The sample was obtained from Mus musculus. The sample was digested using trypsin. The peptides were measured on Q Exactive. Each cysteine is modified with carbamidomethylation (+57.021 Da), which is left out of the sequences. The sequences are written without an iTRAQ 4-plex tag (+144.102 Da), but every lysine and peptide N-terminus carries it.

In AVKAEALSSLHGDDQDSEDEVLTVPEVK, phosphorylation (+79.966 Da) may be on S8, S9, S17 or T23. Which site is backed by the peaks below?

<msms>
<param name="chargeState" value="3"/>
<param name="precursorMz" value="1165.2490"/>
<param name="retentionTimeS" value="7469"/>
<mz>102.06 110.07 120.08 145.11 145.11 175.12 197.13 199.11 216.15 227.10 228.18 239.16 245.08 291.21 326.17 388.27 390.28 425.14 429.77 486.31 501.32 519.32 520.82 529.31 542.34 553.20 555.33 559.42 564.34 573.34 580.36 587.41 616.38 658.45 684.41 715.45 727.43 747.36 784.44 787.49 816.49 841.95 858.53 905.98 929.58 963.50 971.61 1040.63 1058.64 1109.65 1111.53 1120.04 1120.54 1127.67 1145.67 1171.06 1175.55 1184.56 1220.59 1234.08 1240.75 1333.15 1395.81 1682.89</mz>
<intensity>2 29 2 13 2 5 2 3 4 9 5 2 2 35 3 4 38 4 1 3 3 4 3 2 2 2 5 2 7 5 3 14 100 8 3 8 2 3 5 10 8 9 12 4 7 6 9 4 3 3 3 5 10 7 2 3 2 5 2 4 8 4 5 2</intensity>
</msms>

The peptide is AVKAEALSSLHGDDQDS[Phospho]EDEVLTVPEVK; the site is S17. The observation of y6 at 816.49 and y7 at 929.58 is consistent with S17 and inconsistent with T23. The fragment evidence, b14++ at 841.95, b16++ at 963.50 and b11 at 1395.81, agrees with S17 but not with S9. Ion(s) b14++ at 841.95, b16++ at 963.50 and b11 at 1395.81: match for S17, no match for S8.

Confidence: confident
Fragment assignments:
Imm-E	102.06
Imm-H	110.07
cleaved tag	145.11
VP internal	197.13
PE-CO internal	199.11
b1	216.15
PE internal	227.10
ED internal	245.08
y1	291.21
VPE internal	326.17
y2	390.28
HGDD internal	425.14
b6++	429.77
b7++	486.31
y3-H2O	501.32
y3	519.32
b8-H2O++	520.82
a3	559.42
b9-H2O++	564.34
b9++	573.34
b3	587.41
y4	616.38
b4	658.45
y5	715.45
b13++	784.44
b5	787.49
y6	816.49
b14++	841.95
b6	858.53
b15++	905.98
y7	929.58
b16++	963.50
b7	971.61
b8-H2O	1040.63
b8	1058.64
b19-H3PO4++	1120.04
b19-H3PO4++ M+1	1120.54
b9-H2O	1127.67
b9	1145.67
b20-H3PO4++	1184.56
b21-H3PO4++	1234.08
b10-H2O	1240.75
b11	1395.81
b14	1682.89